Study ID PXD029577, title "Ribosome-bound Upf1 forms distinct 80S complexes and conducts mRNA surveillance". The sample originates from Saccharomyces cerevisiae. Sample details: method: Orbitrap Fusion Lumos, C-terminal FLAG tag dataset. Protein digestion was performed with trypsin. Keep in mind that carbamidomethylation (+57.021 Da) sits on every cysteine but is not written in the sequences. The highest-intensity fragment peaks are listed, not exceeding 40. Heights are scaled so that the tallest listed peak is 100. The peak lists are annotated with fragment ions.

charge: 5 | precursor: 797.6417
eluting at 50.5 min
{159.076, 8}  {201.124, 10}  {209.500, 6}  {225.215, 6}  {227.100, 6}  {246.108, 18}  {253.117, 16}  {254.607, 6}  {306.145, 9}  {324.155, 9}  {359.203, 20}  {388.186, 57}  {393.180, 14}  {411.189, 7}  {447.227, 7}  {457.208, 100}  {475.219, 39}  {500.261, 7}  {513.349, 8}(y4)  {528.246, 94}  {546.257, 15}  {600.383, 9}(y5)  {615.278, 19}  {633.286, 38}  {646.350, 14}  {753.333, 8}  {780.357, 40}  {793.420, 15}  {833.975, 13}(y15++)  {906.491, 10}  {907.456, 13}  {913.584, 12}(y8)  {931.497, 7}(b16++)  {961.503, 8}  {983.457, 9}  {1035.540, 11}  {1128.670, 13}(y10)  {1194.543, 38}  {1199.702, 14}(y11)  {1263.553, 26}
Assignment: DSITIENDKLLQQHIISLQQPEQLASQSLLSPLKR
Certainty: 60%